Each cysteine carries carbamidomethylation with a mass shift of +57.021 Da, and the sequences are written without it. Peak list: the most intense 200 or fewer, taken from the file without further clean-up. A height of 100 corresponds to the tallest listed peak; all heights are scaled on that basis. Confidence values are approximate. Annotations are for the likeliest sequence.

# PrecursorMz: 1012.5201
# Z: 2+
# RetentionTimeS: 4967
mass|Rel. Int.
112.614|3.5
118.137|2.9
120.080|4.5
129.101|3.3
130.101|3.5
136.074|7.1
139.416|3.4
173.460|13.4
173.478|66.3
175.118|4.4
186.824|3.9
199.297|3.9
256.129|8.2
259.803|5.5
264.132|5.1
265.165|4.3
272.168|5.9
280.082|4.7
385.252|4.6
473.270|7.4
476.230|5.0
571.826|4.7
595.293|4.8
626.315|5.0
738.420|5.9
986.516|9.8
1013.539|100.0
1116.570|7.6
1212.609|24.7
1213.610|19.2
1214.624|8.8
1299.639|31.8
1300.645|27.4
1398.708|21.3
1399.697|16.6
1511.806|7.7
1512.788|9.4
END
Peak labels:
175.118 y1
272.168 y2
385.252 y3
986.516 y8
1212.609 y10
1299.639 y11
1398.708 y12
1511.806 y13
256.129 b3
626.315 b6
120.080 imm F
1213.610 y10 isotope
1214.624 y10 2nd isotope
1300.645 y11 isotope
Shortlist:
1. GPTEQLVSPEPEVFEIPR (near certain)
Modified residues: none; Bonds covered: 9 of 17; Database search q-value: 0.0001; Protein: Protein phosphatase 1B (H4Q32_016520, A0ABQ8M6C1); Protein positions: 208-225; Species: Labeo rohita; Order taken from the database: G1-T3, E4-Q5, P9-E10, P11-E15

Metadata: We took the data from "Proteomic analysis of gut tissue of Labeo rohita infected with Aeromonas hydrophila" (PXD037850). Sample: Labeo rohita. The sample was digested using trypsin. Recorded with HCD fragmentation (instrument: Orbitrap Fusion).